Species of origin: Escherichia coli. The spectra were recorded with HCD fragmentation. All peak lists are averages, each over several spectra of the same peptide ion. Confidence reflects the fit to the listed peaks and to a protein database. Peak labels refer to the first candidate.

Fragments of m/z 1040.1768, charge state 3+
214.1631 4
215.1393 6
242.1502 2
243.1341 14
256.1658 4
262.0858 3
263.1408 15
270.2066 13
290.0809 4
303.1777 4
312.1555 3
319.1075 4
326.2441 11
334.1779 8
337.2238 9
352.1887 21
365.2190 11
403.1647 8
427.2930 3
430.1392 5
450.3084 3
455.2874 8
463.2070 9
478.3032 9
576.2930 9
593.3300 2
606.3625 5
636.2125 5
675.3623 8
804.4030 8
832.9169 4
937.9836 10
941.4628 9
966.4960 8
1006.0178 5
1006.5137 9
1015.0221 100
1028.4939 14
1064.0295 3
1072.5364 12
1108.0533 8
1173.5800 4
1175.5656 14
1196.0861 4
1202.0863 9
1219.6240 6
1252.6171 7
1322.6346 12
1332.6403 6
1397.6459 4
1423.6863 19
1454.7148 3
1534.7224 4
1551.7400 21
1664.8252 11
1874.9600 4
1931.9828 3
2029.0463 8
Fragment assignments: y2 +QR at 303.1777; y3 +C[+57.0215] at 463.2070; y4 +L at 576.2930; y5 +V at 675.3623; y6 +E at 804.4030; y7 +H at 941.4628; y8 +S at 1028.4939; y9 +F at 1175.5656; y10 +F at 1322.6346; y11 +T at 1423.6863; y12 +Q at 1551.7400; y13 +I at 1664.8252; y13++ at 832.9169; y15 +PI at 1874.9600; y15++ at 937.9836; y16 +G at 1931.9828; y16++ at 966.4960; y17 +P at 2029.0463; y17++ at 1015.0221; y18++ +D at 1072.5364; y19++ +A at 1108.0533; y20++ +M at 1173.5800; y21++ +G at 1202.0863; y22++ +T at 1252.6171; b3 +LVI at 326.2441; b4 +E at 455.2874; b14 at 1454.7148; y12-NH3 at 1534.7224; y17-H2O++ at 1006.0178; y17-NH3++ at 1006.5137; y18-NH3++ at 1064.0295; a4 at 427.2930; int IE-CO at 215.1393; int IQ at 242.1502; int IE at 243.1341; int C[+57.0215]T at 262.0858; int EC[+57.0215] at 290.0809; int C[+57.0215]TG at 319.1075; int PGPI at 365.2190; int IEC[+57.0215] at 403.1647; int PGPII at 478.3032; int PGPIIQ at 606.3625
Candidates:
- LVIEC[+57.0215]TGMADPGPIIQTFFSHEVLC[+57.0215]QR - firm
PTMs: carbamidomethylation on C5 and carbamidomethylation on C25
Chemical formula: C137H216N36O41S3
Calculated monoisotopic mass: 3117.5086 Da
Explained intensity: 79%
Cleavages seen: 22 of 26
Source protein: Zinc chaperone YjiA (yjiA, P24203)
Residues: 94-120
Taxon: Escherichia coli
Stretches of unproven order: L1-I3, P13-I14, Q26-R27